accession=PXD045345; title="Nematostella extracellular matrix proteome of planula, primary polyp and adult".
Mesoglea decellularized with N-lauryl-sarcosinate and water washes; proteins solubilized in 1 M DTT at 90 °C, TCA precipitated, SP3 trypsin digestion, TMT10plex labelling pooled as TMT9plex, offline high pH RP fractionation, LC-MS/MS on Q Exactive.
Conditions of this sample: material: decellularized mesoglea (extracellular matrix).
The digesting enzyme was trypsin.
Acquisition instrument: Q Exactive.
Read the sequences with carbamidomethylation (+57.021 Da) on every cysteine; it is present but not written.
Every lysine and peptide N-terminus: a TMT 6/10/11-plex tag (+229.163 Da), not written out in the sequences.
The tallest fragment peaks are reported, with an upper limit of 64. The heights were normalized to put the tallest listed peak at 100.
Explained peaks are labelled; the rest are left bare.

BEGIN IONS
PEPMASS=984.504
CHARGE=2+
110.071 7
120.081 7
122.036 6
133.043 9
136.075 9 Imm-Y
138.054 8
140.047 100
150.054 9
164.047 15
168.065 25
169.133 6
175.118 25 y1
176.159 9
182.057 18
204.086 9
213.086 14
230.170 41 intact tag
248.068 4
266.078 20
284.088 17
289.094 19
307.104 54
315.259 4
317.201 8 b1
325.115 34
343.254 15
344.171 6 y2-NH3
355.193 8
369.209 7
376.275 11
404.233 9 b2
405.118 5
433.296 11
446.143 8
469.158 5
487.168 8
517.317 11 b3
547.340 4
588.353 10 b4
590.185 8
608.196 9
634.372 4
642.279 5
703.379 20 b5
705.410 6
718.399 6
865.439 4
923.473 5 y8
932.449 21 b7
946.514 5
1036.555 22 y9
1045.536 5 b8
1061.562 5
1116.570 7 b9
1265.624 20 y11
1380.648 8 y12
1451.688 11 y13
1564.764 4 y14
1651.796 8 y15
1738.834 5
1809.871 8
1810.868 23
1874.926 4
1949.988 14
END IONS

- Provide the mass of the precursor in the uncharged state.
  Taking the proton mass 1.00728 off the m/z and then multiplying by 2 gives 1966.993 Da.

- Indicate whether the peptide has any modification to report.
  None to report.

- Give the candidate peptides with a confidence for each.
  - SSLADNDIAASAVYWR (confident)

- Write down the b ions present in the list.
  b1, b2, b3, b4, b5, b7, b8 and b9.

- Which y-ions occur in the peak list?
  y1, y8, y9, y11, y12, y13, y14 and y15.

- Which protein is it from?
  TIR domain-containing protein (NEMVEDRAFT_v1g243041, A7S5P1), residues 730 to 745.

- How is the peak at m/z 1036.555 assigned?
  m/z 1036.555 is due to y9, that is, the last 9 residues (IAASAVYWR), charge 1+.